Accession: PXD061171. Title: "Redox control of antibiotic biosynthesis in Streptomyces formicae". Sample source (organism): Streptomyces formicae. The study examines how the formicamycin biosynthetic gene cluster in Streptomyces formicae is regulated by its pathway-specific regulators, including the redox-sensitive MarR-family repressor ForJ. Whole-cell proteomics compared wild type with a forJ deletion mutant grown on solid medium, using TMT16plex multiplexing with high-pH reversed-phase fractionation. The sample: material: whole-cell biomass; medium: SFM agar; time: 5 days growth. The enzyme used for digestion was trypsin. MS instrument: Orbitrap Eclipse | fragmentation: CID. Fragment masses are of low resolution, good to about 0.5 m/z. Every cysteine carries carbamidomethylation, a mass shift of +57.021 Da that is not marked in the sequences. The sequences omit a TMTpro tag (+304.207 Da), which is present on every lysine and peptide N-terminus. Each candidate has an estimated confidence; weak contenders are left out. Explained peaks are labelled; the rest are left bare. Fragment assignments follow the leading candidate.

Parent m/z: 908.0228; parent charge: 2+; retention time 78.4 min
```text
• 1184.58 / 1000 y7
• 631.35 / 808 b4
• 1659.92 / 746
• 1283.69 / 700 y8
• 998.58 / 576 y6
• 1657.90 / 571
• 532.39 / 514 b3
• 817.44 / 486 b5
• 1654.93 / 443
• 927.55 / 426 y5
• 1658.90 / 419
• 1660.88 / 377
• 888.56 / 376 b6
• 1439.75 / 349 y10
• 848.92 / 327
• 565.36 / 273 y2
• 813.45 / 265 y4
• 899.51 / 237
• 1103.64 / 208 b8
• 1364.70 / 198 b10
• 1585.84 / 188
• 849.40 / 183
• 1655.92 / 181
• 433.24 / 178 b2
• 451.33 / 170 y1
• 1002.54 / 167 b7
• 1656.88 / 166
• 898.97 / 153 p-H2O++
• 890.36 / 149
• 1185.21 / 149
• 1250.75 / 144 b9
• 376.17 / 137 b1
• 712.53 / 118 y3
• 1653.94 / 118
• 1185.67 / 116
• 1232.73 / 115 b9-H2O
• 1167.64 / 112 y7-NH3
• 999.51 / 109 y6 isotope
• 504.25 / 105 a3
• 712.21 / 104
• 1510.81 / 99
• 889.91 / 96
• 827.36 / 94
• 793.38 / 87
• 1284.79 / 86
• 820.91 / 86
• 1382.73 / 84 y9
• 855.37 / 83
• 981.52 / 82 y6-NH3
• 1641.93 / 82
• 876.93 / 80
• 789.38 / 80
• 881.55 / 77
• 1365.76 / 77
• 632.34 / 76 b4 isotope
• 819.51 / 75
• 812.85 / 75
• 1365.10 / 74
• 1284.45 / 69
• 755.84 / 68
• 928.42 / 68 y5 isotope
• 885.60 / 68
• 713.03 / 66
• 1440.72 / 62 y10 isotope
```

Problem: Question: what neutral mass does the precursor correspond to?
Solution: Mass (neutral) 1814.031 Da, computed as (m/z − 1.00728) × 2.

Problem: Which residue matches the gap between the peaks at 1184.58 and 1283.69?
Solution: A difference of 99.11 is observed; it matches valine (V), residue mass 99.07.

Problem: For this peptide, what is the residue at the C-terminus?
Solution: That is lysine (K).

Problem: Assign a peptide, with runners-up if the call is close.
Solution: AGVVWANTFNK, probability 99%

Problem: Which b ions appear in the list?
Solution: b1, b2, b3, b4, b5, b6, b7, b8, b9 and b10.

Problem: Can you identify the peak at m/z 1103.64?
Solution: That's b8 at m/z 1103.64, in other words the first 8 residues (AGVVWANT), charge 1+.